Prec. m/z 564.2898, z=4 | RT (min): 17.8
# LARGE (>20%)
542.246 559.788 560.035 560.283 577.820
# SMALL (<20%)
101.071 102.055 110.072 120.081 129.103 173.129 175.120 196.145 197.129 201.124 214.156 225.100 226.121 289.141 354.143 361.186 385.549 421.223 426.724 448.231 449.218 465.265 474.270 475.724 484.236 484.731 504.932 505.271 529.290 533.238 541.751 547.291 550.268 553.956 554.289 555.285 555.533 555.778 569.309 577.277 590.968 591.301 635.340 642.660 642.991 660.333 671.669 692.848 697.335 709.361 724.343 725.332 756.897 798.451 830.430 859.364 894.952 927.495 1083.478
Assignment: QLSHEFKDDPQLRGEIGER
ID confidence: confident
Alternative assignments: none
Modified residues: none
Calculated mass: 2253.1138 Da
Share of listed intensity explained: 87%
Backbone bonds with an ion: 15 of 18
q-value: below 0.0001
Protein: TPR domain protein (DVU_3112, Q726J5)
Measured neutral mass: 2253.130 Da
Stretches of unproven order: L12-R13, G14-E15, G17-E18
Fragment ions: 577.82: y10²⁺, 560.28: prec-NH3⁴⁺+i, 560.04: prec-NH3⁴⁺, 559.79: prec-H2O⁴⁺, 542.25: b9-NH3²⁺, 692.85: y12²⁺, 671.67: y17³⁺, 541.75: b9-H2O²⁺, 635.34: y11²⁺, 385.55: y10³⁺, 175.12: y1, 725.33: b6-NH3, 756.90: y13²⁺, 554.29: y14³⁺+i, 214.16: a2, 830.43: y14²⁺, 173.13: int LS-CO, 484.73: b8-NH3²⁺, 577.28: b5-H2O, 553.96: y14³⁺, 120.08: imm. F, 529.29: y9²⁺, 569.31: y10-NH3²⁺, 642.99: y16³⁺+i, 225.10: int SH, 110.07: imm. H, 894.95: y15²⁺, 660.33: y6, 449.22: b4-NH3, 465.27: y8²⁺, 505.27: y13³⁺+i, 426.72: b7-H2O²⁺, 101.07: a1, 474.27: y4, 709.36: y18³⁺, 289.14: b5-H2O²⁺, 354.14: int SHE, 226.12: int PQ, 1083.48: b9-NH3, 642.66: y16³⁺, 724.34: b6-H2O, 448.23: b4-H2O, 201.12: int LS, 102.06: imm. E, 484.24: b8-H2O²⁺, 361.19: y3, 504.93: y13³⁺

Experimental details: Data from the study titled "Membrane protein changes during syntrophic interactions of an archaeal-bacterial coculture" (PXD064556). The study covers Nitratidesulfovibrio vulgaris str. Hildenborough and Methanococcus maripaludis S2. Experimental condition: material: whole cells; medium: CCMA medium, anaerobic, 37 °C; time: stationary phase. Proteins were cut into peptides with trypsin. Instrument: Orbitrap Exploris 480 (fragmentation by HCD).